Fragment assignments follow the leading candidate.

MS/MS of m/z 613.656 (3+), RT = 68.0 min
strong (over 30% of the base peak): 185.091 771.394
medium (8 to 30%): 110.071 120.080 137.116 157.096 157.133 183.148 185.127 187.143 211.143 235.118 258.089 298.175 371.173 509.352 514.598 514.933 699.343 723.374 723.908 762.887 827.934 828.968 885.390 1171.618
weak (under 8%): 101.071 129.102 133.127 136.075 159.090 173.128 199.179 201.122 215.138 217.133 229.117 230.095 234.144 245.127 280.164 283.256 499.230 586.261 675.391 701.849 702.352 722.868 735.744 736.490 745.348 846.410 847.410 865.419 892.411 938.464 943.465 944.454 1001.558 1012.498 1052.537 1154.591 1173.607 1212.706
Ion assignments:
  101.07 immonium Q
  129.10 y1-H2O
  157.10 a2
  159.09 immonium W
  185.09 b2
  234.14 y2
  280.16 b3-H2O
  298.18 b3
  371.17 IPC(cam) internal
  514.60 y12^3+
  514.93 y12^3+ iso1
  722.87 y11^2+
  723.37 y11^2+ iso1
  762.89 y12-NH3^2+
  771.39 y12^2+
  827.93 y13^2+
  943.47 y7-H2O
  944.45 y7-NH3
  1154.59 y9-NH3
  1171.62 y9
Best candidate: SPIPC(cam)LPLRWEQQSK
Assignment confidence: 0.90
Lower-ranked matches: -
Modified residues: carbamidomethylation on C5; Calculated monoisotopic mass: 1837.9509 Da; Matched intensity: 45%; Bond coverage: 5 of 14; Protein match: Lethal(3)malignant brain tumor-like protein 3 (L3MBTL3, Q96JM7); Precursor neutral mass: 1837.946 Da

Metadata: Sample: Homo sapiens. Conditions of this sample: extract: whole proteome; method: triplex SILAC (light/medium/heavy), basic reversed-phase fractionation, Q Exactive; silac mix: light lenalidomide 1 uM, medium lenalidomide 10 uM, heavy DMSO; fraction: 21. The protease here was trypsin. The experiment used HCD for fragmentation.